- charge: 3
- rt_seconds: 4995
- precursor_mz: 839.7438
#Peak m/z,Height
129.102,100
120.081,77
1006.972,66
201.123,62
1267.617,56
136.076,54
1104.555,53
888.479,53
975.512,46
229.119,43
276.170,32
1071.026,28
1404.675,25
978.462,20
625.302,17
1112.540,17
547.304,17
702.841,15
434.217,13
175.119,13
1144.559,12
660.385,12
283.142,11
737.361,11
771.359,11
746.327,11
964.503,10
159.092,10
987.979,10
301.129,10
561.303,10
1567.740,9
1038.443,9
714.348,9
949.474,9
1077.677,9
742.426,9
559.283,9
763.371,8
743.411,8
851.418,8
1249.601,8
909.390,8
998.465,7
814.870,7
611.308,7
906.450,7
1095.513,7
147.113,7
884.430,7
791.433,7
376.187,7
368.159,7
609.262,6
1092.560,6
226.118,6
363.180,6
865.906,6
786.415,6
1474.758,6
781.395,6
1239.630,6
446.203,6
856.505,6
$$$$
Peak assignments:
175.119 y_1+
851.418 y_6+
964.503 y_7+
1474.758 y_11+
781.395 y_12++
906.450 y_14++
987.979 y_15++
201.123 b_2+
136.076 imm Y
159.092 imm W
Peptide call: ISQDVYYSSPYHLLAWYQQR
Assignment confidence: 90%
Close rivals: none
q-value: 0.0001
Precursor neutral mass: 2516.210 Da

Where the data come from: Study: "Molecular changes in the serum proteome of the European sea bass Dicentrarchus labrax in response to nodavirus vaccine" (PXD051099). Sampled organism(s): Dicentrarchus labrax. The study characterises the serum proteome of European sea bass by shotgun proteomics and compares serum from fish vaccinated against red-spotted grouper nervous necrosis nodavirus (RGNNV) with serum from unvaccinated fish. The protein sample was treated with trypsin for digestion. Spectrometer: Orbitrap Exploris 480.